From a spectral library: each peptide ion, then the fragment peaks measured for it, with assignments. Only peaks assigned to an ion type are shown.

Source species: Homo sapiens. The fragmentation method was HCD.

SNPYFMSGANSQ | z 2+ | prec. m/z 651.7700
120.081 28 immonium F
130.050 57 y1-NH3
136.075 25 immonium Y
147.076 71 y1
202.082 100 b2
216.098 37 y2-H2O
217.082 22 y2-NH3
233.129 74 int PY-CO
234.108 62 y2
261.123 65 int PY
299.135 22 b3
330.140 80 y3-H2O
331.126 32 y3-NH3
348.151 31 y3
408.191 53 int PYF
434.203 30 a4
444.188 22 b4-H2O
445.174 39 b4-NH3
458.199 25 y5-H2O
459.184 25 y5-NH3
462.197 36 b4
476.212 30 y5
545.232 33 y6-H2O
546.219 62 y6-NH3
563.240 83 y6
591.257 26 b5-H2O
592.242 36 b5-NH3
609.265 26 b5
676.276 22 y7-H2O
677.260 24 y7-NH3
694.283 58 y7
722.296 22 b6-H2O
723.285 21 b6-NH3
740.305 25 b6
Assignment confidence: probable

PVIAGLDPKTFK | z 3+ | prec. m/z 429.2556
120.081 4 immonium F
129.102 29 y1-H2O
130.087 8 y1-NH3
143.118 6 int GL-CO
147.113 13 y1
157.134 12 int IA-CO
169.134 69 a2
171.113 4 int GL
185.129 13 int IA
185.165 13 int VI-CO
197.129 53 b2
213.160 6 int VI
226.155 11 int PK
242.150 6 int IAG
294.181 4 y2
301.686 25 y5-H2O++
310.212 17 b3
310.692 100 y5++
357.177 10 int AGLD
381.250 8 b4
395.229 18 y3
438.271 9 b5
453.257 9 y8++
488.776 16 y9++
523.324 15 y4
545.319 13 y10++
551.355 4 b6
594.853 4 y11++
602.367 4 y5-H2O
620.377 40 y5
666.382 21 b7
735.404 10 y6
848.488 3 y7
905.509 16 y8
976.547 22 y9
Assignment confidence: confident

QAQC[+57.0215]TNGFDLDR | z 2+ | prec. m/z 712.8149
101.071 56 a1
120.081 9 immonium F
133.043 18 immonium C(cam)
175.118 63 y1
183.076 27 b2-NH3
200.102 27 b2
273.120 7 y2-NH3
290.145 21 y2
311.134 100 b3-NH3
328.161 15 b3
403.228 42 y3
471.163 6 b4-NH3
518.255 37 y4
604.257 6 y10-H2O++
665.321 11 y5
722.345 48 y6
743.275 8 b7-NH3
819.355 17 y7-NH3
836.386 50 y7
920.406 9 y8-NH3
937.433 43 y8
1080.433 6 y9-NH3
1097.463 19 y9
Assignment confidence: confident